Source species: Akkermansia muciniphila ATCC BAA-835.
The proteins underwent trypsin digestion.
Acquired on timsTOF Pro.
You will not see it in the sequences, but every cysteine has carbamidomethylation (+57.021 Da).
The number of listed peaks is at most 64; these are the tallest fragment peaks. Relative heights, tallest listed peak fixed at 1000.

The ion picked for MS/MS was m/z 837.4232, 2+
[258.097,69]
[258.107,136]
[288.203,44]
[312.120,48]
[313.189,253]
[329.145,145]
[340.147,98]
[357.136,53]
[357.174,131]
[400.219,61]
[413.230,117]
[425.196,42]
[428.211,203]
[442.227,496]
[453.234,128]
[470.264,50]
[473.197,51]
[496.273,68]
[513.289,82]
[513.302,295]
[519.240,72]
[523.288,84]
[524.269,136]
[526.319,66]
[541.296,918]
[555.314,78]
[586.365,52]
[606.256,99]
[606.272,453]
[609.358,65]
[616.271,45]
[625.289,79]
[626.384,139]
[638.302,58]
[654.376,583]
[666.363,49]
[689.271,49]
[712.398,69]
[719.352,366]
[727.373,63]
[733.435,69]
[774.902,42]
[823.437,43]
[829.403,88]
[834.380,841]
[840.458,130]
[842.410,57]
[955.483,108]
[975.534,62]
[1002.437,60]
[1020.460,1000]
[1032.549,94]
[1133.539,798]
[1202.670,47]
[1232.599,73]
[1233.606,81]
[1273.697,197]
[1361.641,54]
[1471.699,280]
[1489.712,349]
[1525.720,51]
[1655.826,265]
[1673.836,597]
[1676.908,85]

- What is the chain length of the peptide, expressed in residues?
  Residue count: 14.

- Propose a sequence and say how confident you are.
  LAQEVLWDISNEEK, almost certain, 99%

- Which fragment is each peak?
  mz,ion
258.107,internal QE
313.189,b3
329.145,internal AQE
357.174,internal QEV
425.196,b4-NH3
428.211,internal AQEV
442.227,b4
513.302,a5
519.240,y4
523.288,b5-H2O
524.269,b5-NH3
541.296,b5
606.272,y5
626.384,a6
654.376,b6
719.352,y6
823.437,b7-NH3
834.380,y7
840.458,b7
955.483,b8
1002.437,y8-H2O
1020.460,y8
1133.539,y9
1232.599,y10
1233.606,y10 isotope
1361.641,y11
1471.699,y12-H2O
1489.712,y12
1673.836,precursor
Probable co-eluting peptide: GASEGAGLGNQFLANIR (2+, m/z 837.93): y2 288.203, b6 473.197, y5 586.365, y6 733.435, y8 975.534, y9 1032.549, y12 1273.697